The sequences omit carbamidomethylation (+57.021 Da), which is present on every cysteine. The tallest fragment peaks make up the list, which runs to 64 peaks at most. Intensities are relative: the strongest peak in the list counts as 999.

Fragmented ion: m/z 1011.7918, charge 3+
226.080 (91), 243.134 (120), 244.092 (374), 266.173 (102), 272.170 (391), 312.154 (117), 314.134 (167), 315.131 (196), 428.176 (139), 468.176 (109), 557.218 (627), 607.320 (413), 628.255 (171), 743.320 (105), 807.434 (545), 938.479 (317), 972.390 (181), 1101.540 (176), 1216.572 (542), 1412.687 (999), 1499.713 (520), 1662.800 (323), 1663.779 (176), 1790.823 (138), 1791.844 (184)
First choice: (+42.01)-AAENEASQESALGAYSPVDYMSITSFPR
ID confidence: fairly confident
Modified residues: acetylation on the N-terminus | Mass error: -5.7 ppm | Neutral mass: 3032.354 Da | Stretches of unproven order: A1-E3, S7-E9, S10-L12, G13-A14, P17-V18, S22-I23, T24-F26, P27-R28
Peak assignments:
226.080 91 internal EN-18
243.134 120 unassigned
244.092 374 internal EN
266.173 102 unassigned
272.170 391 y2
312.154 117 internal PVD
314.134 167 b3
315.131 196 internal AEN
428.176 139 b4
468.176 109 unassigned
557.218 627 b5
607.320 413 y5
628.255 171 b6
743.320 105 unassigned
807.434 545 y7
938.479 317 y8
972.390 181 b9
1101.540 176 y9
1216.572 542 y10
1412.687 999 y12
1499.713 520 y13
1662.800 323 y14
1663.779 176 unassigned
1790.823 138 y16
1791.844 184 unassigned

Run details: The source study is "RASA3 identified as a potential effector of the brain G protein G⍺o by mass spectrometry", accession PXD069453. Sampled organism(s): Mus musculus. The sample: material: whole brain lysate immunoprecipitate; treatment: anti-Gαo IP, GDP; dose: 100 µM nucleotide; extract: gel plug in-gel tryptic digest. Proteins were subjected to digestion with trypsin. Data acquired on Q Exactive Plus.